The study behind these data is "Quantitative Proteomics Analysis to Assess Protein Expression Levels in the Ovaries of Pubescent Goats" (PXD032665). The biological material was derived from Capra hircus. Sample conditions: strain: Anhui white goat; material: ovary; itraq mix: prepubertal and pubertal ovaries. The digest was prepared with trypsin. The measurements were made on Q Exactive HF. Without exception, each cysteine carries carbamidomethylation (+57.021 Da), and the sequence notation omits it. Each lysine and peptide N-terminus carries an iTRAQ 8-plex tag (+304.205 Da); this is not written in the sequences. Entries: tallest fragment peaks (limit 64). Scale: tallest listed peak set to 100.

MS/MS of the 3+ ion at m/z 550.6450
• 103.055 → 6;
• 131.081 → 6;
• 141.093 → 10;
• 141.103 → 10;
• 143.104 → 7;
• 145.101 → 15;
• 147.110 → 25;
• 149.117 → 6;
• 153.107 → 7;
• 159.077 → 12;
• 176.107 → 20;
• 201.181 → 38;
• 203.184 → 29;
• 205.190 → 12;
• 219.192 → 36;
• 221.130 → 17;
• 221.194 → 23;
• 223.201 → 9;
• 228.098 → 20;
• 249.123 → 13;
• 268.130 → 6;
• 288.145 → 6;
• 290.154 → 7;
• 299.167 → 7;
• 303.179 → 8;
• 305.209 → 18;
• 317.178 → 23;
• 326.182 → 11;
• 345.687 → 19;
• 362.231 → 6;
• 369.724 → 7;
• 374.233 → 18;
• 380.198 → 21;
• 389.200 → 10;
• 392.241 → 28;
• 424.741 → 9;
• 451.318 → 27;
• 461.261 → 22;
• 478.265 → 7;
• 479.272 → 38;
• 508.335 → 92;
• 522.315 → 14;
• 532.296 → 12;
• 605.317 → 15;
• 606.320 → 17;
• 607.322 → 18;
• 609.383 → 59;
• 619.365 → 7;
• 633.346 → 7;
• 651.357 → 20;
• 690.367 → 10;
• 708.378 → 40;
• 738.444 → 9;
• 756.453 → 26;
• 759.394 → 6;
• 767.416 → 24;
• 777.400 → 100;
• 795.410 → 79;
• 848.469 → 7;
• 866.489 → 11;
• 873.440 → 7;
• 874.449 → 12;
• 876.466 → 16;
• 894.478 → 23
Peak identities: {"451.318": "y1", "508.335": "y2", "609.383": "y3", "756.453": "y4", "392.241": "b1", "479.272": "b2", "651.357": "b4", "708.378": "b5", "795.410": "b6", "894.478": "b7", "738.444": "y4-H2O", "369.724": "y4-H2O^2+", "461.261": "b2-H2O", "532.296": "b3-H2O", "633.346": "b4-H2O", "690.367": "b5-H2O", "777.400": "b6-H2O", "876.466": "b7-H2O", "522.315": "a3", "767.416": "a6", "866.489": "a7", "131.081": "int SA-CO", "159.077": "int SA", "249.123": "int FT", "305.209": "cleaved tag"}
Proposed sequence: SSATGSVFTGK
Conf.: 0.99
Modifications: only the fixed ones; Formula: C58[13C]14H120N18[15N]2O23; Calculated monoisotopic mass: 1648.9246 Da; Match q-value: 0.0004; Protein match: trans-L-3-hydroxyproline dehydratase (L3HYPDH, A0A8C2NPS0); Observed mass: 1648.913 Da; Order not fixed by the main ion series: A3-T4